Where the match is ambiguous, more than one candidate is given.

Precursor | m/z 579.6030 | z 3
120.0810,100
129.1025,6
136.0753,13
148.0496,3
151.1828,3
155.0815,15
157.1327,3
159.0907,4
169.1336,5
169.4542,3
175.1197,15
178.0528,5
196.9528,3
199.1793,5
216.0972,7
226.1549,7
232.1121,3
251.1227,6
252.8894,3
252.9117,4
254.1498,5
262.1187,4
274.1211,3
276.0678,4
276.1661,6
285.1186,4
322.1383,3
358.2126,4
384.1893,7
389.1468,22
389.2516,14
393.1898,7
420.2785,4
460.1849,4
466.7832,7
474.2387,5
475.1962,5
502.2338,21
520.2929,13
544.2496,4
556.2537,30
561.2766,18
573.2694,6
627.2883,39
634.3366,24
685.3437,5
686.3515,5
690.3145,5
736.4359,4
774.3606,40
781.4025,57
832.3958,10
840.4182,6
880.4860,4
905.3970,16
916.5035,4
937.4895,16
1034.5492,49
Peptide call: SQC[+57.0215]VPLFMFAYSMR
Confidence in the match: 99%
Elemental formula: C78H117N19O20S3 | Theoretical neutral mass: 1735.7884 Da | Precursor error: -0.7 ppm | Explained intensity: 42% | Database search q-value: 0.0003 | Source protein: Probable methylthioribulose-1-phosphate dehydratase (v1g197093, A7RH72) | Residues: 117-130
Peak assignments:
  120.0810 imm F
  136.0753 imm Y
  175.1197 y1
  216.0972 b2
  322.1383 int. AYS
  358.2126 int. PLF
  393.1898 y3
  475.1962 b4
  556.2537 y4
  627.2883 y5
  774.3606 y6
  832.3958 b7
  905.3970 y7

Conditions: The sample analysed here came from Nematostella vectensis. Protease: trypsin. Spectra were acquired on Q Exactive. Where isotope peaks gave a fragment's charge, it was converted to its singly charged m/z.